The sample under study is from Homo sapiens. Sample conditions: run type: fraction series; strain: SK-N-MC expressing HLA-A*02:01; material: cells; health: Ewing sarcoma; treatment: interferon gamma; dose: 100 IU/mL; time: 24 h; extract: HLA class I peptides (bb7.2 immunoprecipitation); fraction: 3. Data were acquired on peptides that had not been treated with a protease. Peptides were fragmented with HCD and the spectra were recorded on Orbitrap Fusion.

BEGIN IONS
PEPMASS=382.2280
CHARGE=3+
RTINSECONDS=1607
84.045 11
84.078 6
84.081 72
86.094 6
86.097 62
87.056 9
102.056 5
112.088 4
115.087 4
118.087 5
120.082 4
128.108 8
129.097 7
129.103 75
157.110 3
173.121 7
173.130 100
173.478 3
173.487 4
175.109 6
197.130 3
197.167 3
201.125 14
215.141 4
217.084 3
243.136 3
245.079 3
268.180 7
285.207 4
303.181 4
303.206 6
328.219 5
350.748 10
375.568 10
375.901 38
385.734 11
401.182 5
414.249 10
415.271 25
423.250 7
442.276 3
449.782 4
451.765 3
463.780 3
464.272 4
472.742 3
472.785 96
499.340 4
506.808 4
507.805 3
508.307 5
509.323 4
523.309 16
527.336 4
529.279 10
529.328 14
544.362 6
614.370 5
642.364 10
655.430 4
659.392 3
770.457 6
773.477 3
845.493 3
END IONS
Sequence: SLDERKIKGV
Estimated probability: 99%
Modified residues: none | Calculated mass: 1143.6612 Da | Error: +0.9 ppm | Intensity explained: 60% | Bonds covered: 7 of 9 | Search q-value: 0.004 | From protein: Interferon-induced protein 44 (IFI44, Q8TCB0) | Precursor neutral mass: 1143.662 Da | Stretches of unproven order: R5-I7
Matched peaks: 173.13 = a2 | 472.79 = y8 2+ | 84.08 = Imm-K-NH3 | 86.10 = Imm-L/I | 415.27 = y7 2+ | 529.33 = y9 2+ | 201.13 = b2 | 84.05 = Imm-E-H2O | 414.25 = internal-ERK | 350.75 = y6 2+ | 529.28 = internal-DERK | 175.11 = y2 | 303.21 = y3 | 102.06 = Imm-E | 118.09 = y1 | 401.18 = internal-DER | 527.34 = internal-ERKI | 464.27 = y8-NH3 2+ | 112.09 = Imm-R-NH3 | 285.21 = internal-RK | 245.08 = internal-DE | 217.08 = internal-DE-CO | 463.78 = y8-H2O 2+